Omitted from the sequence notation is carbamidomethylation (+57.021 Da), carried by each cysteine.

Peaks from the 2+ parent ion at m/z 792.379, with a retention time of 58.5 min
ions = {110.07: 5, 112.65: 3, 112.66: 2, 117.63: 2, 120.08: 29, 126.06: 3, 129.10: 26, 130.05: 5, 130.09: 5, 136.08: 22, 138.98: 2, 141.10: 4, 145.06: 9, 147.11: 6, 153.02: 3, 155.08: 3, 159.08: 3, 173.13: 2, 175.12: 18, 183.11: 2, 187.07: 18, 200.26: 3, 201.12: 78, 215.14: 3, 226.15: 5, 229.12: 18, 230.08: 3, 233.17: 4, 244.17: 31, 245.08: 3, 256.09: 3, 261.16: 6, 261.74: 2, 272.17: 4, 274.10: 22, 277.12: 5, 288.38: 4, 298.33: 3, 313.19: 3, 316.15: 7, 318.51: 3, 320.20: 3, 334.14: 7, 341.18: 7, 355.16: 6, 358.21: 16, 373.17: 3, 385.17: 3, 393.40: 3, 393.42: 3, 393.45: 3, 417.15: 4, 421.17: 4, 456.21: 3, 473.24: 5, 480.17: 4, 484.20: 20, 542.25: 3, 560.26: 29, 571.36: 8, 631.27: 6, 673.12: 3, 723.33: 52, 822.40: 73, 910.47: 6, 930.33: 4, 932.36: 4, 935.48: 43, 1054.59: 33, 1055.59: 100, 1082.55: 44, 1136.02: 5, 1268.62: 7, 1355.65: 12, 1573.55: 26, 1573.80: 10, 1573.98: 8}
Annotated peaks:
m/z 147.11: y(1) +K
m/z 244.17: y(2) +P
m/z 358.21: y(3) +N
m/z 473.24: y(4) +D
m/z 560.26: y(5) +S
m/z 723.33: y(6) +Y
m/z 822.40: y(7) +V
m/z 935.48: y(8) +I
m/z 1082.55: y(9) +F
m/z 1268.62: y(11) +GE
m/z 1355.65: y(12) +S
m/z 229.12: b(2) +DL
m/z 316.15: b(3) +S
m/z 373.17: b(4) +G
m/z 129.10: y(1)-18
m/z 130.09: y(1)-17
m/z 226.15: y(2)-18
m/z 341.18: y(3)-17
m/z 456.21: y(4)-17
m/z 542.25: y(5)-18
m/z 355.16: b(4)-18
m/z 484.20: b(5)-18
m/z 631.27: b(6)-18
m/z 201.12: a(2)
m/z 145.06: int(SG)
m/z 159.08: int(GE-28)
m/z 187.07: int(GE)
m/z 230.08: int(DN)
m/z 233.17: int(FI-28)
m/z 256.09: int(SGE-18)
m/z 261.16: int(FI)
m/z 274.10: int(SGE)
m/z 277.12: int(EF)
m/z 334.14: int(GEF)
m/z 421.17: int(SGEF)
m/z 480.17: int(YSDN)
m/z 120.08: Imm-F
m/z 136.08: Imm-Y
Interpretation: DLSGEFIVYSDNPK
Estimated probability: 90%
Monoisotopic mass: 1582.7515 Da
Intensity explained: 67%
Cleavages seen: 12 of 13
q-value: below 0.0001
From protein: FAD-dependent oxidoreductase domain-containing protein 1 (G4VCW4)
Taxon: Schistosoma mansoni
Stretches of unproven order: D1-L2

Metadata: Taxon: Schistosoma mansoni. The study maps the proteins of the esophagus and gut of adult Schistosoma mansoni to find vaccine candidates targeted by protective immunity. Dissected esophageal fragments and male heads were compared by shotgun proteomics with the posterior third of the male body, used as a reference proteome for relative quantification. The sample: material: esophageal fragment; time: adult, 45 days after mouse infection. For digestion, trypsin was used.